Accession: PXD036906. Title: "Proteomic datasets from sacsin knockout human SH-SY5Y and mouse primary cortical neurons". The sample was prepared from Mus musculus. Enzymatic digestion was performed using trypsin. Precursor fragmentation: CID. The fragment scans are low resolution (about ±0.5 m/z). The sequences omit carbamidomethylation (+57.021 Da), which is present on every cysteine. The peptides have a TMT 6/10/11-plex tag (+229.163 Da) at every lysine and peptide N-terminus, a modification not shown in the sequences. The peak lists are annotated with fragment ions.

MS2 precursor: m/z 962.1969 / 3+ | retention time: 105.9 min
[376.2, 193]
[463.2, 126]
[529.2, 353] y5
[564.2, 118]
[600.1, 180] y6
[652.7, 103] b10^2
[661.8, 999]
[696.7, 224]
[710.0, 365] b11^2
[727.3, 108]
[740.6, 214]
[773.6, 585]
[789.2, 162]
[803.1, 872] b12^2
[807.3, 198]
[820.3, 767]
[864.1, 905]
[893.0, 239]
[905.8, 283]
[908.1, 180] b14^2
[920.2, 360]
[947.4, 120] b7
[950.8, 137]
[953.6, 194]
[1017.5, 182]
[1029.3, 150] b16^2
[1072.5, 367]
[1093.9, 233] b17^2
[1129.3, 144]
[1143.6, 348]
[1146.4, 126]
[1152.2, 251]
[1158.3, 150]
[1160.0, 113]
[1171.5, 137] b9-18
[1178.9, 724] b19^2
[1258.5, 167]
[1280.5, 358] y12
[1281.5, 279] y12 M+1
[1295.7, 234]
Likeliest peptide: LPGLSHLEIDNWPLLEEVAPGSLR (prob. 90%)
Mods: only the fixed ones; Chemical formula: C129[13C]4H211N32[15N]O38; Theoretical neutral mass: 2883.5697 Da; Bonds covered: 9 of 23; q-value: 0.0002; From protein: Leucine-rich repeat and immunoglobulin-like domain-containing nogo receptor-interacting protein 3 (Lingo3, Q6GQU6); Protein positions: 220-243; Protein's organism: Mus musculus; Measured neutral mass: 2883.569 Da; Stretches of unproven order: L1-L7, E8-D10, P13-L14, L15-E16, P20-R24